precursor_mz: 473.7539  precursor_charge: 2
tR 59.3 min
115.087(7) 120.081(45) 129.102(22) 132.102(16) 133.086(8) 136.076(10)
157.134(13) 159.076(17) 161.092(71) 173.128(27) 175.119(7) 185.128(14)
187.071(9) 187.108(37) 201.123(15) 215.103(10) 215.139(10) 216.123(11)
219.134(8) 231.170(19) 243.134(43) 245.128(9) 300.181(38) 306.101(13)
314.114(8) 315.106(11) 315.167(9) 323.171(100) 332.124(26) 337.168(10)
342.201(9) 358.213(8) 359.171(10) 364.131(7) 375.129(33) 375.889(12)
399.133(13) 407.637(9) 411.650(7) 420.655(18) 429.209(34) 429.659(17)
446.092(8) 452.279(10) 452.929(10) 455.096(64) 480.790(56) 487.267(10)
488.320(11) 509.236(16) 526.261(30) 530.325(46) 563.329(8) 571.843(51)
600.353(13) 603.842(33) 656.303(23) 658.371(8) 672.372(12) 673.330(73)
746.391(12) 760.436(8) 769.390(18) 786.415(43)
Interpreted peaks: 161.092 = y2 +AA | 760.436 = y7 | 187.071 = b2 +DA | 315.167 = b3 +K | 429.209 = b4 +N | 526.261 = b5 +P | 673.330 = b6 +F | 337.168 = b6++ | 786.415 = b7 +L | 509.236 = b5-NH3 | 656.303 = b6-NH3 | 769.390 = b7-NH3 | 159.076 = a2 | 358.213 = internal PFL | 359.171 = internal NPF | 487.267 = internal KNPF | 120.081 = imm(F)
Possible sequences:
  DAKNPFLAA - 0.99
Mods: none | Molecular formula: C43H67N11O13 | Theoretical neutral mass: 945.4920 Da | Error: +1.3 ppm | Share of listed intensity explained: 31% | Backbone bonds with an ion: 6 of 8 | Protein: NADPH--cytochrome P450 reductase (POR, P16435) | Location: 277-285 | Taxon: Homo sapiens

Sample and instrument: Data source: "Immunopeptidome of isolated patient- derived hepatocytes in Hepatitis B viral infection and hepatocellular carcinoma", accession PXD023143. The sample analysed here came from Homo sapiens. The sample: extract: HLA-I bound peptides (immunoprecipitation). Note that the peptides were measured with no protease digestion. For these measurements the instrument was Orbitrap Fusion Lumos and fragmentation was done by HCD.